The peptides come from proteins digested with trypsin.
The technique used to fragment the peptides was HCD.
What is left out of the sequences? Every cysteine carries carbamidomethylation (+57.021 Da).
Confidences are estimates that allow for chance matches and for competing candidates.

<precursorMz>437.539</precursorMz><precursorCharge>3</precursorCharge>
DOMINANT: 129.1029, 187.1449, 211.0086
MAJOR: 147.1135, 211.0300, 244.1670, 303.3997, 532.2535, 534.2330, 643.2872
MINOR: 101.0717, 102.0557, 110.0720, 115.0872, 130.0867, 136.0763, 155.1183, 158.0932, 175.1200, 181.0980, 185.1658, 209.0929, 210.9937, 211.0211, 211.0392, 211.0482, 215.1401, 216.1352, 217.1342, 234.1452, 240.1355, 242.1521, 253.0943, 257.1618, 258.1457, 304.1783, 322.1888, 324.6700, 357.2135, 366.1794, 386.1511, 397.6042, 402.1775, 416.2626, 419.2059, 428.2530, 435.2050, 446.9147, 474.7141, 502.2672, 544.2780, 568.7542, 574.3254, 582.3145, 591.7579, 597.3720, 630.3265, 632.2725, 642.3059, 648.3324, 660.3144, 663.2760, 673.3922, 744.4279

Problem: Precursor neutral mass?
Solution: (m/z − 1.00728) × 3 = 1309.595 Da.

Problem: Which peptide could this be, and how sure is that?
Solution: {"RFDDEERESK": "firm"}

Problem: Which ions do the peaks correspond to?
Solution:
147.11,y1
234.15,y2
648.33,y5
324.67,y5++
304.18,b2
419.21,b3
534.23,b4
663.28,b5
474.71,b7++
129.10,y1-H2O
130.09,y1-NH3
216.14,y2-H2O
502.27,y4-NH3
630.33,y5-H2O
568.75,y9-H2O++
402.18,b3-NH3
102.06,E immonium

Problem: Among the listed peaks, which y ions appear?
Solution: y1, y2 and y5.

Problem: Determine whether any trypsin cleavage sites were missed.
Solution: 2 missed: after R1 and R7.

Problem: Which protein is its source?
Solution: V-type proton ATPase catalytic subunit A isoform 2 (Vha68-2, Q27331), residues 6 to 15.

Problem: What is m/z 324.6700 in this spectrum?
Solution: m/z 324.6700 = y5++; the last 5 residues (ERESK), charge 2+.